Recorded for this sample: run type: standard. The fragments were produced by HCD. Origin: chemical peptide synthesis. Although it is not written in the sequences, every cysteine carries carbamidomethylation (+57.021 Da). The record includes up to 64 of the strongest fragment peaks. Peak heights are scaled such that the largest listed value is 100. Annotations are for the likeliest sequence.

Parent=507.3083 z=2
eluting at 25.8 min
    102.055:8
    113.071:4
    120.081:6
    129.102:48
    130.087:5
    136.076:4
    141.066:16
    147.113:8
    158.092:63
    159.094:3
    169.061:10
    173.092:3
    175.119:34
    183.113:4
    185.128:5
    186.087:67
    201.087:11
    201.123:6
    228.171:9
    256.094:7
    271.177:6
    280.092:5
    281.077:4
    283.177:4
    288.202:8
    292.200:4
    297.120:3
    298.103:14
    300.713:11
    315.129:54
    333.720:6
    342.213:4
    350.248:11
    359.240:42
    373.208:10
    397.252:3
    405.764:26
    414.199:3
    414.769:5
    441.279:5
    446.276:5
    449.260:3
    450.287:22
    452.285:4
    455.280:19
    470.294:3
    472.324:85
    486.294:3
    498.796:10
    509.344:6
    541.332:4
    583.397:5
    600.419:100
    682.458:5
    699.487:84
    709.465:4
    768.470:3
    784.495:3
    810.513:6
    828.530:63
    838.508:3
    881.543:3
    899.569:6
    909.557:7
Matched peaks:
m/z 175.119: y(1) +R
m/z 288.202: y(2) +I
m/z 359.240: y(3) +A
m/z 472.324: y(4) +I
m/z 600.419: y(5) +K
m/z 300.713: y(5)²⁺
m/z 699.487: y(6) +V
m/z 350.248: y(6)²⁺
m/z 828.530: y(7) +E
m/z 414.769: y(7)²⁺
m/z 899.569: y(8) +A
m/z 450.287: y(8)²⁺
m/z 186.087: b(2) +NA
m/z 315.129: b(3) +E
m/z 414.199: b(4) +V
m/z 271.177: y(2)-NH3
m/z 342.213: y(3)-NH3
m/z 583.397: y(5)-NH3
m/z 292.200: y(5)-NH3²⁺
m/z 682.458: y(6)-NH3
m/z 810.513: y(7)-H2O
m/z 405.764: y(7)-H2O²⁺
m/z 441.279: y(8)-H2O²⁺
m/z 169.061: b(2)-NH3
m/z 297.120: b(3)-H2O
m/z 298.103: b(3)-NH3
m/z 158.092: a(2)
m/z 498.796: parent-NH3²⁺
m/z 173.092: int AE-CO
m/z 185.128: int IA
m/z 201.087: int AE
m/z 228.171: int VK
m/z 470.294: int EVKI
m/z 102.055: E immonium
m/z 159.094: a(2) isotope
Candidate: NAEVKIAIR
Assignment confidence: 0.99
PTMs: none | Monoisotopic mass: 1012.6029 Da | Share of listed intensity explained: 79% | Bonds covered: 8 of 8 | Order not fixed by the main ion series: none